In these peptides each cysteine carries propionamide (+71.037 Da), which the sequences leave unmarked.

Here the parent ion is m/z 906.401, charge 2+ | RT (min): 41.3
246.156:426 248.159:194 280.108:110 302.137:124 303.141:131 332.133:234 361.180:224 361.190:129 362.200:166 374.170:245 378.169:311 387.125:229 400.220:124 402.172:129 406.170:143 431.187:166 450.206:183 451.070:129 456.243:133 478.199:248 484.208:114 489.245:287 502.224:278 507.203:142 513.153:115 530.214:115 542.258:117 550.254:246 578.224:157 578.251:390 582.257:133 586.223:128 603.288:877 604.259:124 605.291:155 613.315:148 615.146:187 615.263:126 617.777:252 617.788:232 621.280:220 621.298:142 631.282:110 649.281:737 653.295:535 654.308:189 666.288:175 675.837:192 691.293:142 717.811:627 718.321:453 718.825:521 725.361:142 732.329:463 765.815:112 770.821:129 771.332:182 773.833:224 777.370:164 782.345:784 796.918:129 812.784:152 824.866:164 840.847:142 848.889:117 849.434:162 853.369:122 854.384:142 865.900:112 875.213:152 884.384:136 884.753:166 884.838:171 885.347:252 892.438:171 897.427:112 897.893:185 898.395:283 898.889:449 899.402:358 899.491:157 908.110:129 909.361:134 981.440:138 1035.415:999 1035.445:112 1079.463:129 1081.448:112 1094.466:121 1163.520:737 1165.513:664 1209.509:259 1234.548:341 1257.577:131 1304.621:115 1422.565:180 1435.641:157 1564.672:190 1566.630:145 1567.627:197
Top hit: TFEEAAKECENQDAR - 0.99
Modified residues: only the fixed ones
Calculated monoisotopic mass: 1810.7792 Da
Matched intensity: 46%
Cleavages seen: 11 of 14
From protein: Versican core protein (VCAN, P13611)
Protein positions: 262-276
Taxon: Homo sapiens
Order not fixed by the main ion series: T1-F2, E8-C9, A14-R15
Assigned peaks: 246.156 y2; 361.180 y3; 378.169 b3; 400.220 int. EAAK; 489.245 y4; 507.203 b4; 550.254 a5; 578.251 b5; 582.257 y9^2; 603.288 y5; 617.777 y10^2; 631.282 b6-H2O; 649.281 b6; 653.295 y11^2; 717.811 y12^2; 732.329 y6; 773.833 y13-NH3^2; 777.370 b7; 782.345 y13^2; 897.893 precursor-NH3^2; 898.395 precursor-NH3^2+i; 898.889 precursor-NH3^2+2i; 1035.415 y8; 1163.520 y9; 1209.509 b10; 1234.548 y10; 1566.630 b13; 1567.627 b13+i

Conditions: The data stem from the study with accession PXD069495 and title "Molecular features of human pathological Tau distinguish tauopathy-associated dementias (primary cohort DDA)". The specimen is from Homo sapiens. The sample: material: cerebral cortex; clinical group: Alzheimer disease; extract: sarkosyl-insoluble fraction. Proteolysis was carried out with trypsin. MS instrument: timsTOF Pro.